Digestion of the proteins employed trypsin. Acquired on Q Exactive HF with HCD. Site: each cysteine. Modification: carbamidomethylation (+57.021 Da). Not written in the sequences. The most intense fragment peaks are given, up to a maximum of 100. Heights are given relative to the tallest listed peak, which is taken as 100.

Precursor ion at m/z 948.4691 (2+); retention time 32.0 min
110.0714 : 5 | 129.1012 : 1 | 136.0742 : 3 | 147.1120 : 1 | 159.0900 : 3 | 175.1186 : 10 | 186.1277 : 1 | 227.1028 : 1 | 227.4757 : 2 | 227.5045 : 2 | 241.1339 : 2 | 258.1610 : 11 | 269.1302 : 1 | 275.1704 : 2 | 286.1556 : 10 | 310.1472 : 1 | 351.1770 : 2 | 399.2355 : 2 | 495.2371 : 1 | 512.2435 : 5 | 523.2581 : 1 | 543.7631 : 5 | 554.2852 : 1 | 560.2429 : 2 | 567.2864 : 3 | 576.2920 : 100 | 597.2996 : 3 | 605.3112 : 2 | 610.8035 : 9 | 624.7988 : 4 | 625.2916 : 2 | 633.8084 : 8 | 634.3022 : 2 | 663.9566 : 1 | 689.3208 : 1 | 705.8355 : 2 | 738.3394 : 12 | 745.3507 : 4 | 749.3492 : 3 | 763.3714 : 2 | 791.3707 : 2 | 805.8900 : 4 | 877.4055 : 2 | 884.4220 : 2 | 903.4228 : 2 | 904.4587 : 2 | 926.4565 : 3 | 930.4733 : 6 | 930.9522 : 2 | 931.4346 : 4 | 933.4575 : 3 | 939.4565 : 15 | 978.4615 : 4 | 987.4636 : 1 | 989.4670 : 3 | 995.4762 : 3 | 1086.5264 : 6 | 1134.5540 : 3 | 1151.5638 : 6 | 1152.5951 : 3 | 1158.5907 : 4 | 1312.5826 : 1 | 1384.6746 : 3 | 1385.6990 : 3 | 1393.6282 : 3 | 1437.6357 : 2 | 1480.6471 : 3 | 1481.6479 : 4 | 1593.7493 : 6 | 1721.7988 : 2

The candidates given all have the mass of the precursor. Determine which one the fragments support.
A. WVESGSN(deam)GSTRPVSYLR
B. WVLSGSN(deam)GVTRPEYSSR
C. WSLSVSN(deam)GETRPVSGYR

Answer: B

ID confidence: 99%
Peak labels: y10++ 576.2920 | precursor-H2O++ 939.4565 | y6+ 738.3394 | a2+ 258.1610 | y1+ 175.1186 | b2+ 286.1556 | y11++ 633.8084 | y10+ 1151.5638 | y15-NH3+ 1593.7493 | y4+ 512.2435 | b7+ 745.3507 | y8-NH3+ 978.4615 | y14-NH3+ M+1 1481.6479 | b11+ 1158.5907 | y15++ 805.8900 | y11-H2O++ 624.7988 | b13+ 1384.6746 | Imm-Y 136.0742 | y10-NH3+ 1134.5540 | y10-H2O++ 567.2864 | y14++ 749.3492 | Imm-W 159.0900 | y14-NH3+ 1480.6471 | y13-NH3+ 1393.6282 | y8+ 995.4762 | y11-NH3++ 625.2916 | b16+ 1721.7988 | y7-NH3+ 877.4055 | b9-NH3+ 884.4220 | b3+ 399.2355 | y13++ 705.8355 | internal PE 227.1028